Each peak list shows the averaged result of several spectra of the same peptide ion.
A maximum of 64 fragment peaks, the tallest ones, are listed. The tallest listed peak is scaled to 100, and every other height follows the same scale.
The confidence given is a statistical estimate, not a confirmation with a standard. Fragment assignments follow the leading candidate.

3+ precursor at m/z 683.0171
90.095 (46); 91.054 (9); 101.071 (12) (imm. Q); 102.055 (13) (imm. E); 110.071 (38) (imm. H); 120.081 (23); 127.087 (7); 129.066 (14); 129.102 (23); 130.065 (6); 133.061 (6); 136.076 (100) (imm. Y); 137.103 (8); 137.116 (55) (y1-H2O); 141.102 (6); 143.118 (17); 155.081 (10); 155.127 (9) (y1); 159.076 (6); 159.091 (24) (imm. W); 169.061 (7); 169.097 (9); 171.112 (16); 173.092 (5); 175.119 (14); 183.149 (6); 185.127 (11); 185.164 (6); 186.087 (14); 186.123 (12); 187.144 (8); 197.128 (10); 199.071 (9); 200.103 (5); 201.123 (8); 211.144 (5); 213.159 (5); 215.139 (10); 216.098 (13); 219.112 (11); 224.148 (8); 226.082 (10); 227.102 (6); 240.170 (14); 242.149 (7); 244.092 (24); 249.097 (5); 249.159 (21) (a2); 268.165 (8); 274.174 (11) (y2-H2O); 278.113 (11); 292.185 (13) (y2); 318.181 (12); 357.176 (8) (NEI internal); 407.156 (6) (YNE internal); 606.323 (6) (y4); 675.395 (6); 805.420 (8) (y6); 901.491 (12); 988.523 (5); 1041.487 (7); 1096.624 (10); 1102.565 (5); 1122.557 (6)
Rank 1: IYNEISK(+8.01)EAWAQWQHK(+8.01) (probable)
Formula: C82[13C]12H135N21[15N]4O26; Monoisotopic mass: 2046.0294 Da; Share of listed intensity explained: 38%; Bonds covered: 4 of 15; Protein match: Probable Fe(2+)-trafficking protein (yggX, P0A8P3); Protein positions: 30-45; Order taken from the database: I1-W10, A11-Q12, W13-Q14

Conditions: Organism of origin: Escherichia coli. The method of fragmentation was HCD.